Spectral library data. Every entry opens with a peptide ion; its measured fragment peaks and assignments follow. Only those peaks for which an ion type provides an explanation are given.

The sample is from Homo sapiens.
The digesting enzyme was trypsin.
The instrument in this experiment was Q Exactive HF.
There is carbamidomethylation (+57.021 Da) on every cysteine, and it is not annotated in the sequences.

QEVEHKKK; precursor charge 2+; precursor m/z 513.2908
1. (101.071, 56) = a1
2. (102.055, 52) = Imm-E
3. (110.072, 314) = Imm-H
4. (129.102, 736) = y1-H2O
5. (130.086, 317) = y1-NH3
6. (147.113, 399) = y1
7. (230.113, 78) = a2
8. (240.097, 150) = b2-H2O
9. (241.081, 59) = b2-NH3
10. (257.197, 249) = y2-H2O
11. (258.108, 127) = b2
12. (266.161, 222) = HK internal
13. (275.207, 218) = y2
14. (340.149, 48) = b3-NH3
15. (367.183, 168) = b6-H2O(2+)
16. (394.255, 53) = HKK internal
17. (403.305, 116) = y3
18. (431.233, 185) = b7-H2O(2+)
19. (431.728, 63) = b7-NH3(2+)
20. (468.206, 74) = b4-H2O
21. (504.287, 446) = precursor-H2O(2+)
22. (504.777, 999) = precursor-NH3(2+)
23. (540.359, 210) = y4
24. (605.268, 61) = b5-H2O
25. (606.255, 160) = b5-NH3
26. (651.396, 52) = y5-H2O
27. (669.404, 76) = y5
28. (733.359, 182) = b6-H2O
29. (734.345, 208) = b6-NH3
30. (768.476, 176) = y6
31. (862.450, 61) = b7-NH3
Estimated confidence: very strong, 99%

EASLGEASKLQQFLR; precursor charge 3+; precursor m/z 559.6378
1. (102.055, 49) = a1
2. (120.081, 999) = Imm-F
3. (159.076, 45) = AS internal
4. (173.092, 107) = a2
5. (175.119, 326) = y1
6. (183.076, 125) = b2-H2O
7. (187.071, 63) = GE internal
8. (216.134, 56) = SK internal
9. (270.108, 59) = b3-H2O
10. (466.787, 53) = y7(2+)
11. (510.299, 132) = y8(2+)
12. (545.822, 65) = y9(2+)
13. (563.325, 135) = y4
14. (610.345, 47) = y10(2+)
15. (638.854, 469) = y11(2+)
16. (691.392, 197) = y5
17. (804.473, 365) = y6
18. (1019.593, 64) = y8
19. (1090.631, 48) = y9
Estimated confidence: very strong, 99%